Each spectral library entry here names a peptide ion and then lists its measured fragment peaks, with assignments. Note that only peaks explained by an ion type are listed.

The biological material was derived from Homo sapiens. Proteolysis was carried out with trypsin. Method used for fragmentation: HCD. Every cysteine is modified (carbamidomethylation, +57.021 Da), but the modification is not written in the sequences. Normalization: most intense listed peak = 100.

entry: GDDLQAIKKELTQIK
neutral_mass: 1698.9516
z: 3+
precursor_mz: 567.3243
moz: [101.071, 102.055, 129.102, 130.086, 145.061, 147.113, 173.056, 242.186, 260.197, 288.082, 313.186, 357.177, 428.212, 489.302, 494.315, 586.375, 602.388, 641.401, 641.893, 650.408, 706.948, 713.425, 731.436, 764.458, 764.959, 824.403, 841.516, 859.530, 987.626]
intensity: [22, 8, 100, 19, 15, 24, 28, 6, 11, 33, 10, 6, 8, 10, 9, 10, 9, 8, 15, 6, 5, 6, 13, 6, 6, 15, 6, 15, 9]
ion: ["immonium Q", "immonium E", "y1-H2O", "y1-NH3", "a2", "y1", "b2", "y2-H2O", "y2", "b3", "int. LQA", "int. DLQ", "int. DLQA", "y4", "y8²⁺", "y10²⁺", "y5", "y11-H2O²⁺", "y11-NH3²⁺", "y11²⁺", "y12²⁺", "y6-H2O", "y6", "y13²⁺", "y13²⁺ 13C", "b8-NH3", "y7-H2O", "y7", "y8"]
Chance of being right: 99%

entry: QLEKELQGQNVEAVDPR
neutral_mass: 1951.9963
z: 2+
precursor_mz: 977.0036
moz: [175.119, 214.156, 242.150, 255.144, 272.171, 387.196, 610.327, 611.304, 686.347, 724.390, 741.409, 852.444, 869.474, 899.451, 968.007, 968.495, 1084.529, 1212.594, 1325.668, 1454.715, 1566.805, 1663.826, 1664.826, 1681.837]
intensity: [5, 1, 2, 1, 100, 3, 1, 3, 1, 1, 1, 1, 2, 1, 6, 23, 8, 4, 4, 3, 1, 5, 14, 15]
ion: ["y1", "a2", "b2", "y2-NH3", "y2", "y3", "b5-H2O", "b5-NH3", "y6", "b6-NH3", "b6", "b7-NH3", "b7", "y8", "parent-H2O²⁺", "parent-NH3²⁺", "y10", "y11", "y12", "y13", "b14", "b15-H2O", "b15-NH3", "b15"]
Chance of being right: 99%

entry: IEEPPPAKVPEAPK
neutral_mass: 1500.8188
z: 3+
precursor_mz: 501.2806
moz: [102.055, 129.102, 130.086, 147.113, 167.118, 195.113, 197.128, 199.107, 209.092, 215.139, 225.123, 226.155, 227.102, 231.097, 241.081, 243.133, 244.165, 259.092, 266.150, 271.152, 298.139, 315.202, 372.176, 394.244, 468.779, 491.297, 517.305, 541.297, 565.831, 621.347, 630.353, 640.366, 685.868, 694.874, 936.550, 1033.603]
intensity: [21, 38, 6, 12, 5, 11, 14, 15, 11, 100, 5, 10, 10, 7, 10, 72, 52, 20, 4, 5, 4, 17, 6, 7, 23, 6, 74, 27, 97, 29, 5, 7, 6, 10, 18, 14]
ion: ["immonium E", "y1-H2O", "y1-NH3", "y1", "int. PP-CO", "int. PP", "int. VP", "int. EP-CO", "int. EP-H2O", "a2", "b2-H2O", "y2-H2O", "int. EP", "int. EE-CO", "int. EE-H2O", "b2", "y2", "int. EE", "int. PPA", "y5²⁺", "int. PEA", "y3", "b3", "int. PPAK", "y9²⁺", "int. PPPAK", "y10²⁺", "y5", "y11²⁺", "y12-H2O²⁺", "y12²⁺", "y6", "y13-H2O²⁺", "y13²⁺", "y9", "y10"]
Chance of being right: 99%